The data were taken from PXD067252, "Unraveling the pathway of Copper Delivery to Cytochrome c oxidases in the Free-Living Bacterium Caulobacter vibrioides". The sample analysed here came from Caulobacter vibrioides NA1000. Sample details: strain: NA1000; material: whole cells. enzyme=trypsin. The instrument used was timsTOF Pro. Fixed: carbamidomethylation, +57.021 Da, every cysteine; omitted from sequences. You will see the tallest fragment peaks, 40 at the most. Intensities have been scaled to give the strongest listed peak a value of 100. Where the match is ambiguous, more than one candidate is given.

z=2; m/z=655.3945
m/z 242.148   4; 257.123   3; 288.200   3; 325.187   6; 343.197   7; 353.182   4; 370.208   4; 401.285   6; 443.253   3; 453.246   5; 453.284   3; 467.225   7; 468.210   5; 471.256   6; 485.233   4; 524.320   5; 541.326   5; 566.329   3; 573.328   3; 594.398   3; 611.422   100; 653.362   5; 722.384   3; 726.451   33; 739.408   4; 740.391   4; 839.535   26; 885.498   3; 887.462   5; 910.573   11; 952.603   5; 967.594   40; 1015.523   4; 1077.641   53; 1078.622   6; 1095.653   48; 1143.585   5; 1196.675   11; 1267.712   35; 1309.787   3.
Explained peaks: 242.15 internal-IQ; 257.12 internal-QGA; 288.20 y2; 325.19 b3-H2O; 343.20 b3; 370.21 internal-IQGA; 401.29 y3; 453.25 b5-H2O; 471.26 b5; 566.33 b6-H2O; 594.40 y5-NH3; 611.42 y5; 726.45 y6; 839.54 y7; 910.57 y8; 967.59 y9; 1077.64 y10-H2O; 1078.62 y10-NH3; 1095.65 y10; 1309.79 p
Possible sequences: {"TIQGALDPLLLR": "99%"}
Modified residues: none; Theoretical neutral mass: 1308.7765 Da; Backbone bonds with an ion: 8 of 11; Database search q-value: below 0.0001; Source protein: Uroporphyrinogen decarboxylase (hemE, B8GW41); Protein positions: 287-298; Residues whose order the peaks leave open: T1-I2, P8-L9, L11-R12